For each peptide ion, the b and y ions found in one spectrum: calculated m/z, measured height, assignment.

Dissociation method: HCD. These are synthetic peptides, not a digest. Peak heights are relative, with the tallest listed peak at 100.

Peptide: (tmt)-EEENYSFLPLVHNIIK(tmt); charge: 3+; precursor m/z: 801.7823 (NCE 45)
- (359.213 | 25.00) (b1)
- (376.276 | 72.02) (y1)
- (427.276 | 4.00) (y5^2)
- (488.255 | 34.01) (b2)
- (489.360 | 58.01) (y2)
- (602.444 | 29.00) (y3)
- (617.298 | 46.00) (b3)
- (716.487 | 32.01) (y4)
- (731.341 | 100.00) (b4)
- (853.546 | 12.00) (y5)
- (894.404 | 45.00) (b5)
- (952.614 | 2.00) (y6)
- (981.436 | 58.98) (b6)
- (1128.505 | 27.00) (b7)
- (1162.751 | 2.00) (y8)
- (1241.589 | 12.00) (b8)

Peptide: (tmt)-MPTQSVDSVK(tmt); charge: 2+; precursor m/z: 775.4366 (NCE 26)
- (361.211 | 100.00) (b1)
- (376.276 | 27.00) (y1)
- (458.263 | 3.00) (b2)
- (475.344 | 7.00) (y2)
- (559.311 | 4.00) (b3)
- (562.376 | 56.98) (y3)
- (595.335 | 21.00) (y9^2)
- (677.403 | 16.00) (y4)
- (687.370 | 8.00) (b4)
- (863.504 | 14.00) (y6)
- (873.470 | 5.00) (b6)
- (988.497 | 35.01) (b7)
- (991.562 | 4.00) (y7)
- (1075.529 | 5.00) (b8)
- (1092.610 | 4.00) (y8)
- (1174.598 | 8.00) (b9)
- (1189.663 | 81.01) (y9)

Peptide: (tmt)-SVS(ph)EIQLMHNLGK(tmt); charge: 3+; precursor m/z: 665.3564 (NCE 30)
- (317.202 | 6.00) (b1)
- (376.276 | 34.01) (y1)
- (399.245 | 85.99) (y5^2)
- (416.271 | 5.00) (b2)
- (433.297 | 85.99) (y2)
- (464.765 | 20.00) (y6^2)
- (521.307 | 16.00) (y7^2)
- (546.381 | 68.99) (y3)
- (585.337 | 13.00) (y8^2)
- (641.879 | 7.00) (y9^2)
- (660.424 | 100.00) (y4)
- (667.823 | 28.00) (b9^2)
- (706.400 | 6.00) (y10^2)
- (712.312 | 7.00) (b4)
- (724.844 | 37.01) (b10^2)
- (781.386 | 18.01) (b11^2)
- (797.483 | 46.00) (y5)
- (825.396 | 14.00) (b5)
- (928.524 | 12.00) (y6)
- (953.454 | 21.00) (b6)
- (1066.538 | 11.00) (b7)
- (1197.579 | 16.00) (b8)

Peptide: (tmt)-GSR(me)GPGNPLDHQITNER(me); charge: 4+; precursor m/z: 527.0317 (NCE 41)
- (189.135 | 22.00) (y1)
- (272.674 | 2.00) (b3^2)
- (287.192 | 3.00) (b1)
- (301.185 | 2.00) (b4^2)
- (374.224 | 3.00) (b2)
- (378.222 | 4.00) (b6^2)
- (432.220 | 6.00) (y3)
- (435.243 | 62.99) (b7^2)
- (444.572 | 8.00) (b11^3)
- (456.238 | 2.00) (y7^2)
- (483.770 | 11.00) (b8^2)
- (487.258 | 6.00) (b12^3)
- (533.268 | 29.00) (y4)
- (540.312 | 11.00) (b9^2)
- (597.825 | 100.00) (b10^2)
- (646.352 | 26.00) (y5)
- (666.354 | 5.00) (b11^2)
- (730.384 | 3.00) (b12^2)
- (774.410 | 14.00) (y6)
- (869.479 | 7.00) (b7)
- (911.469 | 2.00) (y7)
- (1194.643 | 4.00) (b10)

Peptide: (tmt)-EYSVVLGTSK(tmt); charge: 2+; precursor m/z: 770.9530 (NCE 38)
- (359.213 | 100.00) (b1)
- (376.276 | 38.99) (y1)
- (463.308 | 36.01) (y2)
- (522.276 | 42.99) (b2)
- (564.355 | 20.00) (y3)
- (609.308 | 87.01) (b3)
- (621.377 | 79.98) (y4)
- (708.377 | 83.98) (b4)
- (734.461 | 60.01) (y5)
- (807.445 | 70.02) (b5)
- (833.529 | 38.99) (y6)
- (920.529 | 24.00) (b6)
- (932.598 | 10.00) (y7)
- (977.551 | 10.00) (b7)
- (1019.630 | 13.00) (y8)
- (1078.598 | 4.00) (b8)
- (1165.630 | 2.00) (b9)
- (1182.693 | 12.00) (y9)

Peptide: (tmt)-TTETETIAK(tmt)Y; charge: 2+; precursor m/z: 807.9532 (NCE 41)
- (182.081 | 4.00) (y1)
- (331.218 | 50.98) (b1)
- (432.266 | 26.00) (b2)
- (539.339 | 42.99) (y2)
- (561.308 | 56.01) (b3)
- (610.376 | 54.98) (y3)
- (662.356 | 35.01) (b4)
- (717.416 | 7.00) (b9^2)
- (723.460 | 21.00) (y4)
- (791.398 | 87.99) (b5)
- (824.508 | 21.00) (y5)
- (892.446 | 100.00) (b6)
- (953.551 | 13.00) (y6)
- (1005.530 | 34.01) (b7)
- (1054.598 | 8.00) (y7)
- (1076.567 | 25.00) (b8)
- (1183.641 | 6.00) (y8)
- (1284.688 | 6.00) (y9)

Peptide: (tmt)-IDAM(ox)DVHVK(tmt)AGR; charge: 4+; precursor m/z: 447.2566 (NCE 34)
- (175.119 | 4.00) (y1)
- (232.140 | 2.00) (y2)
- (299.526 | 56.01) (y6^3)
- (303.178 | 5.00) (y3)
- (330.721 | 38.99) (y4^2)
- (332.549 | 36.01) (y7^3)
- (343.254 | 5.00) (b1)
- (370.891 | 3.00) (y8^3)
- (380.256 | 85.99) (y5^2)
- (419.903 | 2.00) (y9^3)
- (443.582 | 2.00) (y10^3)
- (448.785 | 100.00) (y6^2)
- (458.281 | 22.00) (b2)
- (498.319 | 14.00) (y7^2)
- (514.258 | 2.00) (b7^2)
- (529.318 | 23.00) (b3)
- (555.833 | 15.00) (y8^2)
- (676.354 | 2.00) (b4)
- (722.382 | 2.00) (y11^2)
- (791.381 | 10.00) (b5)
- (890.449 | 2.00) (b6)

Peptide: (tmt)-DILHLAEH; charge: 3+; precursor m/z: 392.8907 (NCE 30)
- (156.077 | 71.00) (y1)
- (285.119 | 11.00) (y2)
- (303.653 | 34.01) (y5^2)
- (345.197 | 32.01) (b1)
- (354.716 | 58.98) (b4^2)
- (356.156 | 31.01) (y3)
- (360.195 | 2.00) (y6^2)
- (411.258 | 17.00) (b5^2)
- (416.737 | 4.00) (y7^2)
- (446.776 | 16.00) (b6^2)
- (458.281 | 70.02) (b2)
- (469.241 | 37.01) (y4)
- (511.298 | 15.00) (b7^2)
- (571.365 | 100.00) (b3)
- (606.299 | 12.00) (y5)
- (708.424 | 9.00) (b4)

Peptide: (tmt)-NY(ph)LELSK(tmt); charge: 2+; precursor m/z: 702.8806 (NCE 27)
- (344.213 | 62.01) (b1)
- (376.276 | 100.00) (y1)
- (463.308 | 87.99) (y2)
- (576.392 | 91.99) (y3)
- (587.243 | 49.00) (b2)
- (700.327 | 32.01) (b3)
- (705.434 | 43.99) (y4)
- (818.518 | 23.00) (y5)
- (829.369 | 71.00) (b4)
- (942.453 | 41.99) (b5)
- (1029.486 | 14.00) (b6)
- (1061.548 | 18.99) (y6)

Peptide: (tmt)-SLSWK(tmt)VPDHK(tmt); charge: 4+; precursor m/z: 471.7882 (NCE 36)
- (257.171 | 27.00) (y2^2)
- (314.684 | 7.00) (y3^2)
- (317.202 | 4.00) (b1)
- (363.211 | 12.00) (y4^2)
- (376.276 | 39.99) (y1)
- (430.286 | 8.00) (b2)
- (513.335 | 35.01) (y2)
- (517.318 | 23.00) (b3)
- (523.317 | 2.00) (y9^3)
- (530.831 | 100.00) (b5^2)
- (580.366 | 23.00) (b6^2)
- (591.374 | 4.00) (y6^2)
- (628.362 | 14.00) (y3)
- (628.892 | 5.00) (b7^2)
- (686.405 | 22.00) (b8^2)
- (703.398 | 4.00) (b4)
- (725.414 | 25.00) (y4)
- (784.472 | 2.00) (y9^2)
- (824.483 | 7.00) (y5)